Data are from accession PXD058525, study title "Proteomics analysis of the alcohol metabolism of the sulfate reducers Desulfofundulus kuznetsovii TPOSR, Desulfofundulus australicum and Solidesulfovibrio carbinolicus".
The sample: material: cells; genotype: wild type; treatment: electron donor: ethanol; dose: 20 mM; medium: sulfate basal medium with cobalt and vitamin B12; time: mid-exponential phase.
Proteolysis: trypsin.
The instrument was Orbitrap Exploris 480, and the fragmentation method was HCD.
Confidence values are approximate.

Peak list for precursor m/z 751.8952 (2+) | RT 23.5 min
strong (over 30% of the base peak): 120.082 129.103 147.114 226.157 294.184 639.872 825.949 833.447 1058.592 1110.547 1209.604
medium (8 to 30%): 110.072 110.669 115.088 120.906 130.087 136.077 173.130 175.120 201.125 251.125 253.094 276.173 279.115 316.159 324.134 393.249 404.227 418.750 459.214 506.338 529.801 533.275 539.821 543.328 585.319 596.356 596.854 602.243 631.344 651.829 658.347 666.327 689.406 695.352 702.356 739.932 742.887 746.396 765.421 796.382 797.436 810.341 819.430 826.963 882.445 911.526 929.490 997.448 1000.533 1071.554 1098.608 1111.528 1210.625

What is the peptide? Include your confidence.
LSDEPKPDDLVFK
P(correct): 0.99

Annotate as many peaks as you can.
- y1 +K, 147.114
- y2 +F, 294.184
- y3 +V, 393.249
- y4 +L, 506.338
- y7 +PDD, 833.447
- y9 +PK, 1058.592
- y9^2+, 529.801
- y11^2+ +DE, 651.829
- y12^2+ +S, 695.352
- b2 +LS, 201.125
- b9, 997.448
- b10 +L, 1110.547
- b11 +V, 1209.604
- y1-18, 129.103
- y1-17, 130.087
- y2-18, 276.173
- y10-18^2+, 585.319
- a2, 173.130
- precursor-18^2+, 742.887
- imm(F), 120.082

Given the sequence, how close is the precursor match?
The m/z calculates to 751.8905, so the error is +6.3 ppm.

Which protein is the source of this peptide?
Tyr recombinase domain-containing protein (C3Y92_05915, A0A4V0YQM3, Solidesulfovibrio carbinolicus), residues 317 to 329.